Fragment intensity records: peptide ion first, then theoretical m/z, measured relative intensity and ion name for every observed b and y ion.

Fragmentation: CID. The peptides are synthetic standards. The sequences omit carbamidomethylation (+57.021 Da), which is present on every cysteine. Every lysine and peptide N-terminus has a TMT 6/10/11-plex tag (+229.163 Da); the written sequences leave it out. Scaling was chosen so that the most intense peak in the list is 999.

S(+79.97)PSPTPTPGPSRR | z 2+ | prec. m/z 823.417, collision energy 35
(331.220, 70) y2, (385.717, 100) y7 2+
(397.169, 280) b1, (418.252, 30) y3
(434.243, 20) y8 2+, (484.767, 120) y9 2+
(494.221, 10) b2, (515.305, 100) y4
(533.294, 50) y10 2+, (576.810, 30) y11 2+
(581.253, 170) b3, (625.336, 629) y12 2+
(669.379, 579) y6, (678.306, 170) b4
(736.361, 190) b12 2+, (770.427, 390) y7
(779.354, 999) b5, (867.480, 270) y8
(876.407, 10) b6, (968.527, 100) y9
(977.454, 80) b7, (1065.580, 430) y10
(1074.507, 50) b8, (1131.528, 20) b9
(1228.581, 20) b10, (1249.665, 619) y12
(1315.613, 20) b11, (1471.714, 230) b12

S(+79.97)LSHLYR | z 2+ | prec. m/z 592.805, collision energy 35
(175.119, 310) y1, (338.182, 609) y2
(367.675, 60) b4 2+, (397.169, 529) b1
(424.217, 230) b5 2+, (451.266, 639) y3
(505.749, 420) b6 2+, (510.253, 140) b2
(588.325, 250) y4, (675.357, 629) y5
(734.344, 220) b4, (788.441, 999) y6
(847.428, 509) b5, (1010.491, 380) b6

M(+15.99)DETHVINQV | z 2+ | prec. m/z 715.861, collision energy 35
(246.145, 30) y2, (360.188, 70) y3
(430.195, 120) b5 2+, (473.272, 60) y4
(479.729, 210) b6 2+, (492.233, 30) b2
(536.271, 140) b7 2+, (572.340, 30) y5
(593.292, 330) b8 2+, (621.275, 60) b3
(657.321, 999) b9 2+, (709.399, 10) y6
(722.323, 20) b4, (810.447, 30) y7
(859.382, 120) b5, (939.489, 20) y8
(958.450, 250) b6, (1071.534, 280) b7
(1185.577, 30) b8

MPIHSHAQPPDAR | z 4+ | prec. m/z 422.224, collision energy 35
(175.119, 20) y1, (229.622, 20) y4 2+
(246.156, 320) y2, (278.148, 519) y5 2+
(311.504, 30) b6 3+, (335.183, 50) b7 3+
(354.707, 50) b4 2+, (361.183, 80) y3
(372.516, 50) y10 3+, (377.696, 869) y7 2+
(398.223, 10) b5 2+, (410.220, 70) b9 3+
(442.571, 20) b10 3+, (446.225, 30) y8 2+
(458.236, 210) y4, (466.752, 430) b6 2+
(480.913, 280) b11 3+, (489.741, 70) y9 2+
(502.271, 230) b7 2+, (555.289, 320) y5
(558.271, 90) y10 2+, (566.300, 999) b8 2+
(571.348, 30) b3

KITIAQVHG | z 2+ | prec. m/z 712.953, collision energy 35
(213.098, 70) y2, (312.167, 30) y3
(457.826, 30) b4 2+, (493.344, 50) b5 2+
(511.262, 50) y5, (557.373, 839) b6 2+
(587.428, 50) b1, (606.908, 999) b7 2+
(624.346, 20) y6, (675.437, 609) b8 2+
(700.512, 40) b2, (725.394, 10) y7
(801.560, 40) b3, (838.478, 20) y8
(914.644, 90) b4, (985.681, 90) b5
(1113.740, 210) b6, (1212.808, 410) b7